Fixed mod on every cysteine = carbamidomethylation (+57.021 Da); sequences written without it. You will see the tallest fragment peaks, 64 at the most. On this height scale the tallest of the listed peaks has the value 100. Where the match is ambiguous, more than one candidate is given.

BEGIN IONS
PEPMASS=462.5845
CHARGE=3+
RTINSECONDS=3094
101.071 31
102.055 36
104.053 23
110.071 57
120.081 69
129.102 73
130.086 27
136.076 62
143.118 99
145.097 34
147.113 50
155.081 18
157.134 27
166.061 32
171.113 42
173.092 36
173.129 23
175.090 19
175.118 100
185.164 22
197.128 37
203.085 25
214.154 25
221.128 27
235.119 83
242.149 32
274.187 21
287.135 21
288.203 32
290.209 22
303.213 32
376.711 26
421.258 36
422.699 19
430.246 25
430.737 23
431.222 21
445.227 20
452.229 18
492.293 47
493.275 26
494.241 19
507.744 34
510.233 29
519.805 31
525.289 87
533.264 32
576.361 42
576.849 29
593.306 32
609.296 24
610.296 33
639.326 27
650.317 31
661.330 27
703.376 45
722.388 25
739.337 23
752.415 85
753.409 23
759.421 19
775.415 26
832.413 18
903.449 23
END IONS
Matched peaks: 175.118 [y1 +R]; 303.213 [y2 +K]; 533.264 [y4 +DD]; 703.376 [y6 +GL]; 832.413 [y7 +E]; 903.449 [y8 +A]; 452.229 [y8^2]; 242.149 [b2 +QI]; 507.744 [y9-NH3^2]; 722.388 [b7-H2O]; 101.071 [a1]; 214.154 [a2]; 102.055 [immonium E]
Rank 1: QIIQAEGLDDKR
Match probability: 0.50
Competing matches: QLIQAEGLDDKR (0.50)
These differ only by I and L, which have the same mass.
Precursor neutral mass: 1384.732 Da

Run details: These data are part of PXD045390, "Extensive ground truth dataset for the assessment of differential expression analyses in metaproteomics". The proteins were cleaved with trypsin. Fragmentation by HCD; spectra measured on Orbitrap Exploris 480.